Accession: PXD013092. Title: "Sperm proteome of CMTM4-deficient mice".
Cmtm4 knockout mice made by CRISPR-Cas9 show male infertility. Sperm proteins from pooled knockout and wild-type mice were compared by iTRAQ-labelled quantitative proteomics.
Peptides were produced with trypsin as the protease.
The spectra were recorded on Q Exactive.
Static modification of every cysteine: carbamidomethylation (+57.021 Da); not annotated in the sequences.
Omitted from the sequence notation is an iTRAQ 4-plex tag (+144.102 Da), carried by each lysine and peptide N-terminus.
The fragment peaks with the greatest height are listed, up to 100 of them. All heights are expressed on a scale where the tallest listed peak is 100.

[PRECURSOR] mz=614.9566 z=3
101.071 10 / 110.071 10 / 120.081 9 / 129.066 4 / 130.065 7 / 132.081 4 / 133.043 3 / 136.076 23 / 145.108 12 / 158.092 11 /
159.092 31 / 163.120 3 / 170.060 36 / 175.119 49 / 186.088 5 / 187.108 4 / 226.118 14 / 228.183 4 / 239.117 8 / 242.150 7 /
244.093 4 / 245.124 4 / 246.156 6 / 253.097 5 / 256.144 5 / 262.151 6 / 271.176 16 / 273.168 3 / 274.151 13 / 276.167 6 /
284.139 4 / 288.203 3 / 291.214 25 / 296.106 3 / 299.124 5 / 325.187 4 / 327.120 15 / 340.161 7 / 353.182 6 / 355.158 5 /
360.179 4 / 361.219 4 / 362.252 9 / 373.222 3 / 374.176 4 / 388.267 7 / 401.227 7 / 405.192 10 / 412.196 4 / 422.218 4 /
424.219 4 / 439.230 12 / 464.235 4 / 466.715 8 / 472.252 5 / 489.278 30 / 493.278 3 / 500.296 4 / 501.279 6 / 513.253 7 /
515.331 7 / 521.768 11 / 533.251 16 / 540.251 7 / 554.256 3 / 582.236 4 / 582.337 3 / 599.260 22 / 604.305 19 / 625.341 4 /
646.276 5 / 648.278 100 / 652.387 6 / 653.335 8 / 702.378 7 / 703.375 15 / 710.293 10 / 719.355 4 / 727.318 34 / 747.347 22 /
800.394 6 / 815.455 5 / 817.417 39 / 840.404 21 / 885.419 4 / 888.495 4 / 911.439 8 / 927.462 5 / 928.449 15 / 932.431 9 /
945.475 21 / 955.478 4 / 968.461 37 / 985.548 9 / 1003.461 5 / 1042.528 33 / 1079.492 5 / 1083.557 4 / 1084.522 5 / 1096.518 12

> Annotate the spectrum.
101.071 Q immonium, 129.066 int. GA, 133.043 C(cam) immonium, 136.076 Y immonium, 145.108 tag ion, 158.092 y1-NH3, 175.119 y1, 186.088 int. QG, 242.150 int. LQ, 244.093 int. QD, 246.156 a1, 274.151 b1, 276.167 y2, 355.158 y5-H2O^2, 405.192 b2, 412.196 y6-NH3^2, 439.230 y3, 533.251 b3, 540.251 y9-NH3^2, 582.236 y4-NH3, 599.260 y4, 648.278 b4, 710.293 y5-NH3, 719.355 a5, 727.318 y5, 747.347 b5, 840.404 y6, 911.439 y7, 932.431 b7, 968.461 y8, 1003.461 b8, 1079.492 y9-NH3, 1096.518 y9

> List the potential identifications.
1. EMQDVQGALQCYTR [confident]

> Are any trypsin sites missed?
None were missed.

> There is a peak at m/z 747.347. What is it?
That's b5 at m/z 747.347, in other words the first 5 residues (EMQDV), charge 1+.

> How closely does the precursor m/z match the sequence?
m/z (calc) = 614.9580; error = -2.3 ppm.

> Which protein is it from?
UDP-N-acetylglucosamine--peptide N-acetylglucosaminyltransferase 110 kDa subunit (Ogt, Q8CGY8), residues 407 to 420.